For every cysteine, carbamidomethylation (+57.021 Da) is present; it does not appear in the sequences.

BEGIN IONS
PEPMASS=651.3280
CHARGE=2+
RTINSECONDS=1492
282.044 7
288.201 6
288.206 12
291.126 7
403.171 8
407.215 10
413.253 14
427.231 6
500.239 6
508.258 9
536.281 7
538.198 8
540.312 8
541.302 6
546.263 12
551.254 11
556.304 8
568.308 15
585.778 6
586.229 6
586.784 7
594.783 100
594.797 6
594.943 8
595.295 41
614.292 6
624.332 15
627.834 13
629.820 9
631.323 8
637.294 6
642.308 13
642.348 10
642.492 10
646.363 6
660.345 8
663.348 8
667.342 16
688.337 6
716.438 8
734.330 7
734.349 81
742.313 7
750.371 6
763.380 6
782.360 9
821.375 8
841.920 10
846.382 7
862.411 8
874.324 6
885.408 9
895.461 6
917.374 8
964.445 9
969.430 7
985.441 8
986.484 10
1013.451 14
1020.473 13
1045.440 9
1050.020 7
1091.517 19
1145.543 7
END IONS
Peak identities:
y3: 407.215
y4: 508.258
a6: 540.312
y10++: 546.263
b6: 568.308
y11-H2O++: 585.778
y11++: 594.783
y5: 637.294
y6: 734.349
y7: 862.411
b9: 895.461
y9: 1020.473
y10: 1091.517
First choice: IPAGTQPETTMR - 0.99
Elemental formula: C54H92N16O19S
Bond coverage: 8 of 11
From protein: Chaperone protein DnaJ (NEF87_001380, A0ABY6HNV9)
Protein positions: 304-315
Precursor neutral mass: 1300.641 Da
Order not shown by the fragments: G4-T5, T10-R12

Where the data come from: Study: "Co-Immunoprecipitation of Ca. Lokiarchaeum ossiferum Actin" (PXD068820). Sample: Candidatus Lokiarchaeum ossiferum. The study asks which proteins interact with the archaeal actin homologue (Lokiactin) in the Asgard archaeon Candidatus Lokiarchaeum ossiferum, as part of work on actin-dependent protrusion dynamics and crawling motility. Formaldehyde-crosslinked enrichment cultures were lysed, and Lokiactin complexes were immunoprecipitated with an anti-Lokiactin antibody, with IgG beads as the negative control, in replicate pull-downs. Sample details: material: formaldehyde-crosslinked cell lysate; treatment: anti-Lokiactin antibody pull-down; extract: immunoprecipitation, on-bead digest. The digesting enzyme was trypsin. The instrument used was timsTOF HT.